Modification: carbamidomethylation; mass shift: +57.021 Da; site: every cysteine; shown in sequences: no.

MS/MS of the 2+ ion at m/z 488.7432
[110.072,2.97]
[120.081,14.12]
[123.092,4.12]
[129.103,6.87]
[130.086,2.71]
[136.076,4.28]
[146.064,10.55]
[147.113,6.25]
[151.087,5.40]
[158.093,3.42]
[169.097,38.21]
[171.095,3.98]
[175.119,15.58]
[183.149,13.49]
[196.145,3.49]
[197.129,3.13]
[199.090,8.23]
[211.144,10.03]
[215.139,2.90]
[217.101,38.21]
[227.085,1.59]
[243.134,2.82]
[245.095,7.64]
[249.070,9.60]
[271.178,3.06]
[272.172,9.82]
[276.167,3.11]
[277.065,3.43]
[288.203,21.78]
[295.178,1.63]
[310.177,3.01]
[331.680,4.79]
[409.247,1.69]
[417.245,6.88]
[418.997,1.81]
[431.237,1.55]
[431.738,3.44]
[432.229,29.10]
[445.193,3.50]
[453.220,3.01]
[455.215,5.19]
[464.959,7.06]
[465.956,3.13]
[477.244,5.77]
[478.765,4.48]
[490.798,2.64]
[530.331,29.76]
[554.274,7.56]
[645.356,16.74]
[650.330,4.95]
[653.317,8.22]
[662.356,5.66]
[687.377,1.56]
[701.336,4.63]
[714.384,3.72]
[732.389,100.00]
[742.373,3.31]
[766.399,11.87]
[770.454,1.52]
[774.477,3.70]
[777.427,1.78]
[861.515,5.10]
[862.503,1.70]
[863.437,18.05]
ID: (ac)-AMSDLELR
P(correct): 99%
Molecular formula: C40H69N11O15S | Error: +2.4 ppm | Share of listed intensity explained: 48% | Bond coverage: 7 of 7 | Protein match: Vasopressin-neurophysin 2-copeptin (AVP, P01185) | Residues: 32-39 | Residues whose order the peaks leave open: none
Fragment ions: 175.119 is y1 | 288.203 is y2 | 417.245 is y3 | 530.331 is y4 | 645.356 is y5 | 732.389 is y6 | 863.437 is y7 | 245.095 is b2 | 158.093 is y1-17 | 271.178 is y2-17 | 714.384 is y6-18 | 227.085 is b2-18 | 217.101 is a2 | 215.139 is internal-LE-28 | 243.134 is internal-LE | 445.193 is internal-SDLE

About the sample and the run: Sample source (organism): Homo sapiens. Digest: trypsin. Precursors were fragmented using HCD.